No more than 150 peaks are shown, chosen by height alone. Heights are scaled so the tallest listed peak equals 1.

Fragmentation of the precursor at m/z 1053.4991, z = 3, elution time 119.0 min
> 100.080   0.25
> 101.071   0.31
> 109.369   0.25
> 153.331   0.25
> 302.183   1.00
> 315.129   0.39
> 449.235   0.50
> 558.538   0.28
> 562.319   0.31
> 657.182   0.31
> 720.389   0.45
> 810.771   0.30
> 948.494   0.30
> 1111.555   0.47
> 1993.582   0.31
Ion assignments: 101.07: Q immonium; 315.13: b(3); 449.24: y(4); 562.32: y(5); 720.39: y(7); 948.49: y(9); 1111.56: y(10)
Candidate sequences:
  DAQVLEM(+15.99)DGNFDNIQELVYVESALSNTK (weak)
Neutral mass: 3157.475 Da

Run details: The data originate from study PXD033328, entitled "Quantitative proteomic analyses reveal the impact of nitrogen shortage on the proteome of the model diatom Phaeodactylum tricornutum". The sample originates from Phaeodactylum tricornutum. Sample conditions: strain: Pt1 CCMP2561; material: cells; time: 7 days. For digestion, trypsin was used. These are HCD spectra acquired on Q Exactive HF.